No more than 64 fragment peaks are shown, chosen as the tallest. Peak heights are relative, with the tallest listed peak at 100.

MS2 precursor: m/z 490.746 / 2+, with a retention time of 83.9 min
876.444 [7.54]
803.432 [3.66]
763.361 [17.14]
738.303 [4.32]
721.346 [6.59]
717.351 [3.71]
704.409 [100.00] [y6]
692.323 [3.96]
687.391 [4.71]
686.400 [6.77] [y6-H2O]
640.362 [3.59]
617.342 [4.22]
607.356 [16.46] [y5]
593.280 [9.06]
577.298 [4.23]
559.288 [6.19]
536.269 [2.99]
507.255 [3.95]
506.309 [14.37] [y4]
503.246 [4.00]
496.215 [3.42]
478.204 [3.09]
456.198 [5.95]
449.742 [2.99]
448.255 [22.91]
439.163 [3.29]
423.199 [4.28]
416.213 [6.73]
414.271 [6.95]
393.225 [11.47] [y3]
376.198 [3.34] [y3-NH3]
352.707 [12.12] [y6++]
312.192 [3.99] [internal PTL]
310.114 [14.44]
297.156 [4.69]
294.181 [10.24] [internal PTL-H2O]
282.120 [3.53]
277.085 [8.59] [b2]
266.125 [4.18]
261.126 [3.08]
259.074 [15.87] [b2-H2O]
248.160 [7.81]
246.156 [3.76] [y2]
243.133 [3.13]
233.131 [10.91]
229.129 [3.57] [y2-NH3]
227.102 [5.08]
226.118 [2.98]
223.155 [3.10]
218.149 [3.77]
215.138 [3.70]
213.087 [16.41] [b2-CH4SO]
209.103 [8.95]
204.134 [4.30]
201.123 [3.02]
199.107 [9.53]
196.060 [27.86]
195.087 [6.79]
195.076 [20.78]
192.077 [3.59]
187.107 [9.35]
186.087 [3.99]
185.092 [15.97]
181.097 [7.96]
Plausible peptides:
- EM[Oxidation]PTLFAR (confidence 99%)
Molecular formula: C43H69N11O13S
Calculated monoisotopic mass: 979.4797 Da
Bond coverage: 5 of 7
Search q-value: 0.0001
Protein match: 3-deoxy-D-manno-octulosonate 8-phosphate phosphatase (CT0087, Q8KG81)
Residues: 51-58
Observed mass: 979.477 Da

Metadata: The sample comes from Chlorobaculum tepidum TLS. Sample conditions: material: whole cell lysate; time: 20 hours post incubation. Cleavage enzyme: trypsin. Fragmented using HCD.